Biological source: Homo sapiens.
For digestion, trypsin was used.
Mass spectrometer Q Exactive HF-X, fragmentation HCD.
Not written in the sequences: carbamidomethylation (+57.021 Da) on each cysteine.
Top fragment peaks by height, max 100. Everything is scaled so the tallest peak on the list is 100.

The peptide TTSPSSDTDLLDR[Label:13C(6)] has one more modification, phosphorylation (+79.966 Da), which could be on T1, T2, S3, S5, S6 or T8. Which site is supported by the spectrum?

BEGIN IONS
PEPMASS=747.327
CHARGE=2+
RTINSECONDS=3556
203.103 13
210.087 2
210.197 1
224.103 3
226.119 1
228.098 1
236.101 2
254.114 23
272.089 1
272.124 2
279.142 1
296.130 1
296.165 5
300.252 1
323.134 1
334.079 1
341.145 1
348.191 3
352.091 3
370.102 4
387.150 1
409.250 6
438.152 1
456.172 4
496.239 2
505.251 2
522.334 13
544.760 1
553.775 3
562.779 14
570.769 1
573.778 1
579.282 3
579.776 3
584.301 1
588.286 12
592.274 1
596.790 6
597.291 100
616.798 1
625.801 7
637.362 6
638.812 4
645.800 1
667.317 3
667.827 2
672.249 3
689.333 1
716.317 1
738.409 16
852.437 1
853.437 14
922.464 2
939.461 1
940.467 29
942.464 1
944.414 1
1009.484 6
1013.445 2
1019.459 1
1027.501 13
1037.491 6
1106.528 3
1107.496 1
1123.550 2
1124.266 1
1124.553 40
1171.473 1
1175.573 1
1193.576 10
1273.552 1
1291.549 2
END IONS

The modification must be on S3, not on T2, to fit b2 at 203.103 and y11 at 1291.549. With the modification on S3 there is a fit to b2 at 203.103 and y11 at 1291.549; with it on T1 there is not. Putting the modification on S3 matches y10^2+ at 562.779, y9 at 1027.501 and y10 at 1124.553; putting it on S5 does not. The position is S3, as in TTS[Phospho]PSSDTDLLDR[Label:13C(6)].

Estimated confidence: 0.99
Fragment matches: 597.29 y11-H3PO4^2+, 1124.55 y10, 940.47 y8, 738.41 y6, 853.44 y7, 562.78 y10^2+, 1027.50 y9, 522.33 y4, 203.10 b2, 1193.58 y11-H3PO4, 409.25 y3, 637.36 y5, 1009.48 y9-H2O, 296.17 y2, 370.10 b3, 352.09 b3-H2O, 553.78 y10-H2O^2+, 922.46 y8-H2O, 272.12 b3-H3PO4, 1291.55 y11, 505.25 y9-H2O^2+, 279.14 y2-NH3, 387.15 internal-PSSD, 1273.55 y11-H2O